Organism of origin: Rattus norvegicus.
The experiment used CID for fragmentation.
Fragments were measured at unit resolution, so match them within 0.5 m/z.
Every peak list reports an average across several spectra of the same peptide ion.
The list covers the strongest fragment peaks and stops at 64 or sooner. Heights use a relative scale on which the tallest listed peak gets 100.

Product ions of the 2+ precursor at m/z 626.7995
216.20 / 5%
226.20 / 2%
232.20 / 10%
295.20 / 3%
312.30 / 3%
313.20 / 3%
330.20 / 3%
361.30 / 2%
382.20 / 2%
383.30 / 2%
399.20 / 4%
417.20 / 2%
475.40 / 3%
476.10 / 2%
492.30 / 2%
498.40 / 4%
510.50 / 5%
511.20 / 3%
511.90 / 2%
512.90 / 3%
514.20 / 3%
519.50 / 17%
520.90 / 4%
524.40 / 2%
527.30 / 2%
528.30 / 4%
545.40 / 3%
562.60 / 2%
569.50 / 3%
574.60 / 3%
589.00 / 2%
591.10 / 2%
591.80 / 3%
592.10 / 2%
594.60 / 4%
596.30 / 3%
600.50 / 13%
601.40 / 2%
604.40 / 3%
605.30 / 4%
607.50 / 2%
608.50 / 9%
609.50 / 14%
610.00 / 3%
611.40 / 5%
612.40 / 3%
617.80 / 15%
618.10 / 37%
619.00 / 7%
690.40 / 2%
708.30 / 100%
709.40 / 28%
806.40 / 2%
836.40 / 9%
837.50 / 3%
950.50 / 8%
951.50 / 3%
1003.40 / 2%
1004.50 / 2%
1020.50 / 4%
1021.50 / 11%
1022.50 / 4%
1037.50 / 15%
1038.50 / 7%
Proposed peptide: SQSNKPSYEGR - 99%
Elemental formula: C51H81N17O20 | Matched intensity: 65% | Cleavages seen: 8 of 10 | Protein match: Secretogranin-1 (Chgb, O35314) | Order taken from the database: S1-Q2, G10-R11
Identified fragments: b2 at 216.20, y2 at 232.20, y3 at 361.30, b4-H2O at 399.20, b4 at 417.20, y9^2+ at 519.50, y4 at 524.40, b5-H2O at 527.30, b5-NH3 at 528.30, b5 at 545.40, y5 at 611.40, parent-H2O^2+ at 618.10, y6-H2O at 690.40, y6 at 708.30, y6 iso1 at 709.40, y7 at 836.40, y7 iso1 at 837.50, y8 at 950.50, y8 iso1 at 951.50, b9-H2O at 1003.40, y9-NH3 at 1020.50, b9 at 1021.50, b9 iso1 at 1022.50, y9 at 1037.50, y9 iso1 at 1038.50